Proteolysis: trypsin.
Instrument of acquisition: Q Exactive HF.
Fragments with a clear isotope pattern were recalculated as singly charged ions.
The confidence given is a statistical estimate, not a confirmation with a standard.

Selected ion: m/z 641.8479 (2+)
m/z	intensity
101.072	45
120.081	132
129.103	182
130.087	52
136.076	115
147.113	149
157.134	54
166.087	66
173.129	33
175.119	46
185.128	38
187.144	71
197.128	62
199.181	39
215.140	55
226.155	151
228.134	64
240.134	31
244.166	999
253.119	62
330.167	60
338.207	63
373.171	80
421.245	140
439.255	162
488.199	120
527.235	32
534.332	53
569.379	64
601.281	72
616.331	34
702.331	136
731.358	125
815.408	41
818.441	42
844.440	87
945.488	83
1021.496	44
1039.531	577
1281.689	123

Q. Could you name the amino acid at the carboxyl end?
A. It is lysine (K).

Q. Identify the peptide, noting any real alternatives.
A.
1. [-17.0265]-QLLTLDEKDPK	firm

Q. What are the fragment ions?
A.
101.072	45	immonium Q
120.081	132	none
129.103	182	y1-H2O
130.087	52	y1-NH3
136.076	115	none
147.113	149	y1
157.134	54	none
166.087	66	none
173.129	33	none
175.119	46	none
185.128	38	none
187.144	71	int. LT-CO
197.128	62	a2
199.181	39	none
215.140	55	int. LT
226.155	151	y2-H2O
228.134	64	none
240.134	31	none
244.166	999	y2
253.119	62	none
330.167	60	int. TLD
338.207	63	b3
373.171	80	int. DEK
421.245	140	b4-H2O
439.255	162	b4
488.199	120	int. DEKD
527.235	32	none
534.332	53	b5-H2O
569.379	64	none
601.281	72	none
616.331	34	y5
702.331	136	none
731.358	125	y6
815.408	41	none
818.441	42	none
844.440	87	y7
945.488	83	y8
1021.496	44	none
1039.531	577	b9
1281.689	123	none

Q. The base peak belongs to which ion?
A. m/z 244.166 represents y2, namely the last 2 residues (PK), charge 1+.

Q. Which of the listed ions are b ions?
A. b3, b4 and b9.

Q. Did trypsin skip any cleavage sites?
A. Yes, 1; the enzyme did not cut after K8.